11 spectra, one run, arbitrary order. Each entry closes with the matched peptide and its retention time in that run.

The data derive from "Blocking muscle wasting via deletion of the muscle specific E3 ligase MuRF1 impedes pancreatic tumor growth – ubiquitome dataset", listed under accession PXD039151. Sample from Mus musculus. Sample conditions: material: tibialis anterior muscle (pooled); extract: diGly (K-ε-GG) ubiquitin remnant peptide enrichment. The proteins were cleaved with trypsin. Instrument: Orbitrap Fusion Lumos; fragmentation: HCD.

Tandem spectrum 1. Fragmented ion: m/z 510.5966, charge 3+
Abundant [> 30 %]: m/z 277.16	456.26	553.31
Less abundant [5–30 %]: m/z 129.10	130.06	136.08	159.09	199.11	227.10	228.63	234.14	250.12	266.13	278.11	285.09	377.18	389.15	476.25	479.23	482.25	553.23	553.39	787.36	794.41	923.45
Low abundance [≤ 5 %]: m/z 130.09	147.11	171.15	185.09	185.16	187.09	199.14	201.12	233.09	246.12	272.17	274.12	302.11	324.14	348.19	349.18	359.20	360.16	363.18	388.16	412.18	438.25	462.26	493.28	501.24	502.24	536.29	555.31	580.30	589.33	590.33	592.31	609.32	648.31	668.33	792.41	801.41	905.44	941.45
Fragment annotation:
136.08  Y immonium
159.09  W immonium
171.15  int VV-CO
185.09  int PS
199.14  int VV
201.12  int LS
228.63  y4++
246.12  int SW-CO
250.12  a2
272.17  y2
274.12  int SW
277.16  y5++
278.11  b2
302.11  int WD
359.20  y3
360.16  b3-NH3
377.18  b3
389.15  int SWD
438.25  y4-H2O
456.26  y4
476.25  b4
536.29  y5-NH3
553.31  y5
589.33  b5
668.33  y6
941.45  y8
Peptide matches: {"NYVVLSWDPPSPR": 0.99}
Recorded at 59.3 min

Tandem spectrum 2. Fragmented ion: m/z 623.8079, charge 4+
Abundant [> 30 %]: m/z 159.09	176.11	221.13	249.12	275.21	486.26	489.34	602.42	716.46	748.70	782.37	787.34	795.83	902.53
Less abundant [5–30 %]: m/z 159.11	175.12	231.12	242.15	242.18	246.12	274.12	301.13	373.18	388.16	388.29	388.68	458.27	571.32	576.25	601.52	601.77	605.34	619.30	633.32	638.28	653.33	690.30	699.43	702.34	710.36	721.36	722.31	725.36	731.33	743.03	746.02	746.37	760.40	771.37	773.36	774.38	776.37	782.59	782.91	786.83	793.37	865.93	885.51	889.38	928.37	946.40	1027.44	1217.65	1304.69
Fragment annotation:
159.09  W immonium
221.13  a2
231.12  b2-H2O
242.18  int IK
246.12  int SW-CO
249.12  b2
274.12  int SW
275.21  y2
301.13  int WN
388.29  y3
489.34  y4
602.42  y5
619.30  parent-H2O++++
638.28  b11++
699.43  y6-NH3
710.36  y17+++
716.46  y6
722.31  b12-H2O++
748.70  y18+++
782.37  y19+++
786.83  b13-H2O++
795.83  b13++
885.51  y7-NH3
902.53  y7
1217.65  y9
1304.69  y10
Peptide matches: {"FTDDDKTDHLSWEWNLTIKK": 0.99}
Recorded at 54.5 min

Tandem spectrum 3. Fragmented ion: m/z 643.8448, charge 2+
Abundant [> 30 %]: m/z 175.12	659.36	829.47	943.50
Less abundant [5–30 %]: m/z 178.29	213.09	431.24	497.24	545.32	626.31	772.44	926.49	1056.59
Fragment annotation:
175.12  y1
213.09  b2-H2O
497.24  b5-H2O
545.32  y3
659.36  y4
772.44  y5
829.47  y6
926.49  y7-NH3
943.50  y7
1056.59  y8
Peptide matches: {"ETINGLNK[GG]QR": 0.99}
Recorded at 22.9 min

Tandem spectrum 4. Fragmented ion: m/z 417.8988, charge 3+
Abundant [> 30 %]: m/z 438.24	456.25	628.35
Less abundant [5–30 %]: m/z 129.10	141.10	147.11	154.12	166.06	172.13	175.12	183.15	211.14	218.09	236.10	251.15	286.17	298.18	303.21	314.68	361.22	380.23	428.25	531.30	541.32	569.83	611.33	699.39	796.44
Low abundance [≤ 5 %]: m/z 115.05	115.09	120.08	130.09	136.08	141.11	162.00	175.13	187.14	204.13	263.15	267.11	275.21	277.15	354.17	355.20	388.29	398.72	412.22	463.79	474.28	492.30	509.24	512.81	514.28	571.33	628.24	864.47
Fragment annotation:
175.12  y1
183.15  a2
211.14  b2
298.18  b3
314.68  y4++
355.20  b4
398.72  y6++
412.22  parent-NH3+++
428.25  a5
438.24  b5-H2O
456.25  b5
514.28  y3-NH3
531.30  y3
611.33  y4-NH3
628.35  y4
699.39  y5
796.44  y6
Peptide matches: {"PLSGTPAPNK[GG]R": 0.99}
Recorded at 20.6 min

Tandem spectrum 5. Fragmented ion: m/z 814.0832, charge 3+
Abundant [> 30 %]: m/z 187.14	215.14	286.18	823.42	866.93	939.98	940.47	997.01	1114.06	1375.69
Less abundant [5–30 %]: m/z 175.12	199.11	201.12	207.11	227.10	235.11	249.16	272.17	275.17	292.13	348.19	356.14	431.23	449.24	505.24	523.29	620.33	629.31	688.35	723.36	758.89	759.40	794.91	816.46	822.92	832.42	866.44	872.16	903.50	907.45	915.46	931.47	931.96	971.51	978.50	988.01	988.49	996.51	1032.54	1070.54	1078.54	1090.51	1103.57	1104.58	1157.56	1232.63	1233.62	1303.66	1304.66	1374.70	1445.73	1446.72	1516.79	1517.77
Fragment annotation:
187.14  a2
201.12  y2-NH3
207.11  int AY-CO
215.14  b2
235.11  int AY
275.17  y3
286.18  b3
292.13  int FSG
348.19  int LAY
431.23  b4-H2O
449.24  b4
723.36  y17++
758.89  y18++
816.46  y10
822.92  y20++
866.44  y21++
903.50  y11
931.47  y22-NH3++
939.98  y22++
988.01  y23-NH3++
996.51  y23++
1032.54  y12
1103.57  y13
1104.58  y25-H2O++
1232.63  y14
1303.66  y15
1304.66  y15 13C
1374.70  y16
1445.73  y17
1516.79  y18
Peptide matches: {"TLAYLFSGAAAAAEAESGGGGGKKGAK": 0.99}
Recorded at 55.7 min

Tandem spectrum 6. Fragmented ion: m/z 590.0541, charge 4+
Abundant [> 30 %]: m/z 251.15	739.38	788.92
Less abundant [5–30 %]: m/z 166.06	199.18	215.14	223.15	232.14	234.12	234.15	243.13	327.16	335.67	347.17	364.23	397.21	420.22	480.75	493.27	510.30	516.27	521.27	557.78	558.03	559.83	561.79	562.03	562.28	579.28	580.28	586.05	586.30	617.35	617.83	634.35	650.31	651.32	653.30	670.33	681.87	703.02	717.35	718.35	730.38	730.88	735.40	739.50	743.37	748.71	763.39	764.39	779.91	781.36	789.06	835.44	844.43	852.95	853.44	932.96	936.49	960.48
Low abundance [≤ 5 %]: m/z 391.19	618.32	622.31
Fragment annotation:
215.14  int TI
223.15  a2
234.15  y2
243.13  int LE
251.15  b2
327.16  b5++
364.23  b3
391.19  b6++
420.22  y3
493.27  b4
521.27  y4
559.83  y9++
617.35  y10++
622.31  y15+++
634.35  y5
653.30  b5
681.87  y11++
703.02  y17+++
730.38  y12-H2O++
730.88  y12-NH3++
735.40  y6
739.38  y12++
748.71  y18+++
779.91  y13-H2O++
781.36  b6
788.92  y13++
844.43  y14-NH3++
852.95  y14++
932.96  y15++
960.48  b16-H2O++
Peptide matches: {"IHLEC[Carbamidomethyl]QVDEDRKVTITWSK": 0.99}
Recorded at 43.6 min

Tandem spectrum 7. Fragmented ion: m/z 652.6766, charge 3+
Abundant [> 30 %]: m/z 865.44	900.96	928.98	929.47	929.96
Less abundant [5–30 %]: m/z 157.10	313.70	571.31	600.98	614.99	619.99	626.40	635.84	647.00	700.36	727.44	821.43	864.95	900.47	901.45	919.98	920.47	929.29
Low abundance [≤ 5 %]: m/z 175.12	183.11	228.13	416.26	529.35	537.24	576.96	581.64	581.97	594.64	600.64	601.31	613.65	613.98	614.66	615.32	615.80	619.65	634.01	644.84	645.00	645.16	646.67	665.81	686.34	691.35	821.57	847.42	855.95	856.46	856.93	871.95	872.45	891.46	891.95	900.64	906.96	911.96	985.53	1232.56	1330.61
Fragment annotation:
157.10  b2
175.12  y1
228.13  b3
313.70  y5++
416.26  y3
529.35  y4
571.31  y9++
576.96  y13+++
600.64  y14+++
600.98  y14+++ 13C
619.65  y15+++
619.99  y15+++ 13C
626.40  y5
635.84  y10++
646.67  parent-H2O+++
647.00  parent-NH3+++
665.81  b11++
686.34  b6
691.35  y11-H2O++
700.36  y11++
727.44  y6
821.43  y12++
855.95  y13-H2O++
864.95  y13++
865.44  y13++ 13C
891.46  b15++
891.95  y14-NH3++
900.47  y14++
919.98  y15-H2O++
920.47  y15-NH3++
928.98  y15++
985.53  y8
1330.61  b11
Peptide matches: {"VGASK[GG]EEREETPIQLR": 0.99}
Recorded at 33.6 min

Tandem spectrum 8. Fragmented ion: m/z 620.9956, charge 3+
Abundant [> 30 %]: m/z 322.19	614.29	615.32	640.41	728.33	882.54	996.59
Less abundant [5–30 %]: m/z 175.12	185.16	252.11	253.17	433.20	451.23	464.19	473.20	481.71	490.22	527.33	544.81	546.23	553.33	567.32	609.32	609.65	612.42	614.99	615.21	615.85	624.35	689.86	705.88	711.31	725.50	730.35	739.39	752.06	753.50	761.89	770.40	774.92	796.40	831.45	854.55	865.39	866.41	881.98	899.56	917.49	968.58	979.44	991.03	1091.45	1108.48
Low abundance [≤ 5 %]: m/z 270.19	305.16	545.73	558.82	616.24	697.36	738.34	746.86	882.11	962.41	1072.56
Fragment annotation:
175.12  y1
252.11  int NH
253.17  b2-NH3
270.19  b2
305.16  y2-NH3
322.19  y2
433.20  y6++
451.23  y3
481.71  y7-NH3++
490.22  y7++
527.33  b5
545.73  y8-H2O++
546.23  y8-NH3++
558.82  b10-NH3++
567.32  b10++
612.42  a6
614.29  y4
614.99  parent-H2O+++
615.32  parent-NH3+++
624.35  b11++
640.41  b6
697.36  b12-NH3++
705.88  b12++
711.31  y5-NH3
725.50  a7
728.33  y5
738.34  y12-NH3++
746.86  y12++
753.50  b7
761.89  b13-NH3++
770.40  b13++
796.40  y13++
854.55  a8
865.39  y6
882.54  b8
962.41  y7-NH3
979.44  y7
996.59  b9
1091.45  y8-NH3
1108.48  y8
Peptide matches: {"LRVTGLLENHNYEFR": 0.99}
Recorded at 49.7 min

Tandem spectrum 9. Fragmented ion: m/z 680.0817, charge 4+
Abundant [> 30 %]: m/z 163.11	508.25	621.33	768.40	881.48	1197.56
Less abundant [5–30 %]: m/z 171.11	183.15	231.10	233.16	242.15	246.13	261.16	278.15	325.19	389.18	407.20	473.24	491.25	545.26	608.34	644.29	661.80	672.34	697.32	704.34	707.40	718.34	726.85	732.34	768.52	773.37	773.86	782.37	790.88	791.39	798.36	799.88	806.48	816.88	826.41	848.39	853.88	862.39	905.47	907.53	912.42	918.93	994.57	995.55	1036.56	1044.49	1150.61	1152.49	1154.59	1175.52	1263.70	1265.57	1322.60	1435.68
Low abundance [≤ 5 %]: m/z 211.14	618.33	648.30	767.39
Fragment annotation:
171.11  b2
231.10  int TE
233.16  int FL-CO
242.15  int LQ
261.16  int FL
278.15  y2
389.18  y3-H2O
407.20  y3
491.25  int FITE
508.25  y4
621.33  y5
661.80  b11++
718.34  b12++
768.40  y6
773.37  b13-H2O++
773.86  b13-NH3++
782.37  b13++
853.88  b14-NH3++
862.39  b14++
881.48  y7
918.93  b15++
994.57  y8
1044.49  b9
1154.59  y9
1175.52  b10
1322.60  b11
1435.68  b12
Peptide matches: {"AVSENHKDYMFLQC[Carbamidomethyl]ILFITEMK": 0.99}
Recorded at 78.6 min

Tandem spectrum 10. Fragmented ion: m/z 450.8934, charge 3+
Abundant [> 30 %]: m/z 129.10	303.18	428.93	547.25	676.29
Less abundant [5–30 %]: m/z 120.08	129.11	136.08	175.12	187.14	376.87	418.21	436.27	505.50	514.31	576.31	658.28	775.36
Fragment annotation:
120.08  F immonium
175.12  y1
303.18  y2
418.21  y3
547.25  y4
576.31  b5
658.28  y5-H2O
676.29  y5
775.36  y6
Peptide matches: {"FKQATVEEDQR": 0.99}
Recorded at 19.8 min

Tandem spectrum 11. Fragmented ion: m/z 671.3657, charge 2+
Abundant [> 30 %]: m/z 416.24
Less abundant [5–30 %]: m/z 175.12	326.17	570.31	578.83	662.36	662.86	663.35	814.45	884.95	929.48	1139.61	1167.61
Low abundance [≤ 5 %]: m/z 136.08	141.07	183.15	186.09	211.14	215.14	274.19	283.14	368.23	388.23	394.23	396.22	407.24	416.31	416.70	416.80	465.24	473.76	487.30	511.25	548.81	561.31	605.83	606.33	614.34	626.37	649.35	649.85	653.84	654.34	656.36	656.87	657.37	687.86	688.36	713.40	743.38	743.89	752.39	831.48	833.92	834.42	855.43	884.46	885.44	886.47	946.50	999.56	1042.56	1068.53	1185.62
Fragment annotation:
175.12  y1
183.15  int PL-CO
186.09  b3
211.14  int PL
274.19  y2
283.14  b4
326.17  int PLD
368.23  a5
388.23  y3
396.22  b5
407.24  y7-H2O++
416.24  y7++
465.24  y8-NH3++
473.76  y8++
487.30  y4
511.25  b6
570.31  y10-NH3++
578.83  y10++
605.83  y11-NH3++
614.34  y11++
626.37  y5-NH3
662.36  parent-H2O++
713.40  y6-NH3
814.45  y7-NH3
831.48  y7
855.43  b9
929.48  y8-NH3
946.50  y8
1042.56  y9-NH3
1068.53  b11
1139.61  y10-NH3
1167.61  b12
Peptide matches: {"GGAPLDTSRVNVR": 0.99}
Recorded at 32.2 min